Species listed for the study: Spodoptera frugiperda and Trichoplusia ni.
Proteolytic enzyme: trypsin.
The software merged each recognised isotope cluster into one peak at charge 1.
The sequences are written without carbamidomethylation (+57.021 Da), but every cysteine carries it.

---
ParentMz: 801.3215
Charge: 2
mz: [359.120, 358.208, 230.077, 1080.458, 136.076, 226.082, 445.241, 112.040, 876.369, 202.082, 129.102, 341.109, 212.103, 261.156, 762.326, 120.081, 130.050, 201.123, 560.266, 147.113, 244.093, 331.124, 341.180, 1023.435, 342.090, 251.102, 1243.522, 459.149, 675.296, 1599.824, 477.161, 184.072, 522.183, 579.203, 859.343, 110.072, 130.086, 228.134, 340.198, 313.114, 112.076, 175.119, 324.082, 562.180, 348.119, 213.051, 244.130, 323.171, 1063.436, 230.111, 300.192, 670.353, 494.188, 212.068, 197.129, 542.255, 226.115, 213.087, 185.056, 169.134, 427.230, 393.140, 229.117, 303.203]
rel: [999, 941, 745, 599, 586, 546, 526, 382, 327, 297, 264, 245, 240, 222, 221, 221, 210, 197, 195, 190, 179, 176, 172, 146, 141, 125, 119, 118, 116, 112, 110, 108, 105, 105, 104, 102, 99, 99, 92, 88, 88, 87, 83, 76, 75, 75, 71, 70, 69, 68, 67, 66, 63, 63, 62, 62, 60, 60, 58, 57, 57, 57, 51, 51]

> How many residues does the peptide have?
Residue count: 14.

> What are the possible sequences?
(ac)-SNDYGFNSDDSPNK [0.99]

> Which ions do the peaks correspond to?
147.113 (y1 +K), 261.156 (y2 +N), 358.208 (y3 +P), 445.241 (y4 +S), 560.266 (y5 +D), 675.296 (y6 +D), 762.326 (y7 +S), 876.369 (y8 +N), 1023.435 (y9 +F), 1080.458 (y10 +G), 1243.522 (y11 +Y), 130.050 (b1 +(ac)-S), 244.093 (b2 +N), 359.120 (b3 +D), 522.183 (b4 +Y), 579.203 (b5 +G), 129.102 (y1-H2O), 130.086 (y1-NH3), 244.130 (y2-NH3), 340.198 (y3-H2O), 341.180 (y3-NH3), 427.230 (y4-H2O), 542.255 (y5-H2O), 859.343 (y8-NH3), 1063.436 (y10-NH3), 226.082 (b2-H2O), 341.109 (b3-H2O), 342.090 (b3-NH3), 562.180 (b5-NH3), 331.124 (a3), 494.188 (a4), 184.072 (internal NS-H2O), 202.082 (internal NS), 212.103 (internal PN), 230.077 (internal ND), 393.140 (internal NDY), 120.081 (imm F), 136.076 (imm Y)

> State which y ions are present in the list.
y1, y2, y3, y4, y5, y6, y7, y8, y9, y10 and y11.

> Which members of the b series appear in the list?
b1, b2, b3, b4 and b5.

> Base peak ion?
mz=359.120; ion=b3; description=the first 3 residues (SND), charge 1+

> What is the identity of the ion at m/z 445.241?
m/z 445.241 corresponds to y4, i.e. the last 4 residues (SPNK), charge 1+.